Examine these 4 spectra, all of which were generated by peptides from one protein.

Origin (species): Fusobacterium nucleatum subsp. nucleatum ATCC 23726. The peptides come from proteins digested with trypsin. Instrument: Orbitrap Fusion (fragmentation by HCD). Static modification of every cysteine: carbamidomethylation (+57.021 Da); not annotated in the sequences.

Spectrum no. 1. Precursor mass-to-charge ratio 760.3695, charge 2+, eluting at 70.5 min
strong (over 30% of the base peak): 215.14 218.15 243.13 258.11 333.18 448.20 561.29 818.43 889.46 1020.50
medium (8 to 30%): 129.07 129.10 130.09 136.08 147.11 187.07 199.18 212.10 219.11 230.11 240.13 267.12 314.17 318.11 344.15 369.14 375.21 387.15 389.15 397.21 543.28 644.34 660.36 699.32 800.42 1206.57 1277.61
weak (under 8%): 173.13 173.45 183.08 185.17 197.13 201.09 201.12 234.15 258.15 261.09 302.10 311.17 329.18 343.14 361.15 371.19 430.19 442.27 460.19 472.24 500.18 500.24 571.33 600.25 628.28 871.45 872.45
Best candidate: IEAGEMAGTVLN(deam)DAK
Conf.: near certain, 99%
Could also be: nothing close
Peak annotations:
ion	m/z
AG internal	129.07
y1-H2O	129.10
y1-NH3	130.09
y1	147.11
EA-H2O internal	183.08
GE internal	187.07
EA internal	201.09
y2-NH3	201.12
AGT-H2O internal	212.10
a2	215.14
y2	218.15
AGT internal	230.11
GTV-H2O internal	240.13
b2	243.13
EAG internal	258.11
GTV internal	258.15
EM internal	261.09
N(deam)DA internal	302.10
b3	314.17
GEM internal	318.11
AGTV internal	329.18
y3	333.18
LN(deam)D internal	344.15
MAGT internal	361.15
b4	371.19
EAGE internal	387.15
AGEM internal	389.15
y4-H2O	430.19
y4	448.20
a5	472.24
b5	500.24
y5-H2O	543.28
y5	561.29
y6	660.36
y8-H2O	800.42
y8	818.43
y9-H2O	871.45
y9	889.46
y10	1020.50
y12	1206.57
y13	1277.61

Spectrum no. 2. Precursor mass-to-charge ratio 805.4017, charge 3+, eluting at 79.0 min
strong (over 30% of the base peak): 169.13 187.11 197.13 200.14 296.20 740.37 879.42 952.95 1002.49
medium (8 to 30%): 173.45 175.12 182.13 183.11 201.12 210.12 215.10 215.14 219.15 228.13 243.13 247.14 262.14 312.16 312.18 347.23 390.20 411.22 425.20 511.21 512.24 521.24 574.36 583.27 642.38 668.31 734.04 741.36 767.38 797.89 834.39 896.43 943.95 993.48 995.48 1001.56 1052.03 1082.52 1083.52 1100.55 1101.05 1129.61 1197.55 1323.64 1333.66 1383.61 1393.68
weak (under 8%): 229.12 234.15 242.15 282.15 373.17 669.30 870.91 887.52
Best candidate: DVPVVFYN(deam)RKPSDEAIASYDK
Conf.: very likely, 95%
Could also be: nothing close
Peak annotations:
ion	m/z
VP-CO internal	169.13
a2	187.11
VP internal	197.13
b2	215.10
VF-CO internal	219.15
VF internal	247.14
y2	262.14
VPV internal	296.20
b3	312.16
b4	411.22
y3	425.20
y4	512.24
y5	583.27
y19+++	734.04
y13++	740.37
y14++	797.89
y15-NH3++	870.91
y15++	879.42
y16-H2O++	943.95
y16++	952.95
y17-H2O++	993.48
y17++	1002.49
y18++	1052.03
y19++	1100.55
y19++ isotope	1101.05
y12	1323.64

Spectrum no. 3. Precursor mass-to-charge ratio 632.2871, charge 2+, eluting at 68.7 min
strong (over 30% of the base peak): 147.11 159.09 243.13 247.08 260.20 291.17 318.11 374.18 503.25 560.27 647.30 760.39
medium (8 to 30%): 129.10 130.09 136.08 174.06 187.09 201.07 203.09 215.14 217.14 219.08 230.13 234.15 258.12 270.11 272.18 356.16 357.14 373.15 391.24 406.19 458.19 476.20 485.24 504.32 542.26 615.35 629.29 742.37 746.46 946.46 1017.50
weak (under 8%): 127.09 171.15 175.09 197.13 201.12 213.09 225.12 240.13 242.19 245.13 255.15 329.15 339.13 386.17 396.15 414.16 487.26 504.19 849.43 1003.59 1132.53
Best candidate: MDAWLSGPN(deam)GSK
Conf.: near certain, 99%
Could also be: nothing close
Peak annotations:
ion	m/z
y1-H2O	129.10
y1-NH3	130.09
y1	147.11
imm W	159.09
LS internal	201.12
PN(deam) internal	213.09
a2	219.08
AW-CO internal	230.13
y2	234.15
b2	247.08
AW internal	258.12
GPN(deam) internal	270.11
y3	291.17
b3	318.11
SGPN(deam) internal	357.14
DAW internal	373.15
y4	406.19
a4	476.20
y5-H2O	485.24
y5	503.25
b4	504.19
y6-H2O	542.26
y6	560.27
y7-H2O	629.29
y7	647.30
y8-H2O	742.37
y8	760.39
y9	946.46
y10	1017.50
y11	1132.53

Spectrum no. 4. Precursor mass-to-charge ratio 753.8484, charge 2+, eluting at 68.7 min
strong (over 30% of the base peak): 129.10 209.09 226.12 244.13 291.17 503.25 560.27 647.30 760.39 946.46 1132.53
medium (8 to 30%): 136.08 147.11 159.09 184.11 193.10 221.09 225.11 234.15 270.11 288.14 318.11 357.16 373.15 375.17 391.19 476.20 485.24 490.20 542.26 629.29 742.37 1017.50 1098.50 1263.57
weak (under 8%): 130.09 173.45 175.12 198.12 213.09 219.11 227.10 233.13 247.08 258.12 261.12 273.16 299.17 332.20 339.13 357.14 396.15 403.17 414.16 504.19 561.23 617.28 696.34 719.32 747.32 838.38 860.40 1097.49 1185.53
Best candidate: DKMDAWLSGPN(deam)GSK
Conf.: near certain, 99%
Could also be: nothing close
Peak annotations:
ion	m/z
y1-H2O	129.10
y1-NH3	130.09
y1	147.11
imm W	159.09
PN(deam) internal	213.09
b2-H2O	226.12
b2-NH3	227.10
y2	234.15
b2	244.13
MD internal	247.08
AW internal	258.12
GPN(deam) internal	270.11
y3-H2O	273.16
y3	291.17
MDA internal	318.11
SGPN(deam) internal	357.14
b3-H2O	357.16
DAW internal	373.15
b3	375.17
y5-H2O	485.24
b4	490.20
y5	503.25
MDAW internal	504.19
y6-H2O	542.26
y6	560.27
b5	561.23
y7-H2O	629.29
y7	647.30
y13++	696.34
a6	719.32
y8-H2O	742.37
b6	747.32
y8	760.39
b7	860.40
y9	946.46
y10	1017.50
y11	1132.53
y12	1263.57

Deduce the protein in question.
D-galactose/methyl-galactoside binding periplasmic protein MglB (mglB, D5RD12).

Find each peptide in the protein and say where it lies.
DVPVVFYNRKPSDEAIASYDK (119-139), DKMDAWLSGPNGSK (225-238), MDAWLSGPNGSK (227-238), IEAGEMAGTVLNDAK (279-293).

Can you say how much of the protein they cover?
Out of 341 residues, 50; that is 15%.